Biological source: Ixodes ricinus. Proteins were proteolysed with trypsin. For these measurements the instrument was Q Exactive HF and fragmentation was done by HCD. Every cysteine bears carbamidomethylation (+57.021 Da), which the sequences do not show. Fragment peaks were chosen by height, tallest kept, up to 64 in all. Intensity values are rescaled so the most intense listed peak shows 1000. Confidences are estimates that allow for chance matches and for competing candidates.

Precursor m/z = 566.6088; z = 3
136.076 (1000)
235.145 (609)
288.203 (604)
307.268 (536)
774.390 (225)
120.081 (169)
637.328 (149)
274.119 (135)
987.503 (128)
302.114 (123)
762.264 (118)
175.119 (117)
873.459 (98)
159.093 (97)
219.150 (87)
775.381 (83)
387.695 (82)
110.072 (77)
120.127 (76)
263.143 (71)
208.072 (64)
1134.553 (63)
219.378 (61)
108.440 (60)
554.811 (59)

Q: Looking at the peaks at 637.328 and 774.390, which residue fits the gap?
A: They sit 137.062 apart, and that matches histidine (H) (residue mass 137.059).

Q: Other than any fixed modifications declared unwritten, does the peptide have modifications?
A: None to report.

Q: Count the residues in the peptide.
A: Residues: 13.

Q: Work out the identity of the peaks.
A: 175.119 [y(1)] | 288.203 [y(2)] | 637.328 [y(5)] | 774.390 [y(6)] | 387.695 [y(6)++] | 873.459 [y(7)] | 987.503 [y(8)] | 1134.553 [y(9)] | 263.143 [b(2)] | 235.145 [a(2)] | 274.119 [int(DW-CO)] | 302.114 [int(DW)] | 110.072 [imm(H)] | 120.081 [imm(F)] | 136.076 [imm(Y)] | 159.093 [imm(W)]

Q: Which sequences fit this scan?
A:
1. YVDWFNVHAYDLR, near certain, 99%

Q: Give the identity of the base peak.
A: The peak at m/z 136.076 is assigned to imm(Y), which represents the immonium ion of tyrosine.

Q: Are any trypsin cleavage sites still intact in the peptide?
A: Missed cleavages: none.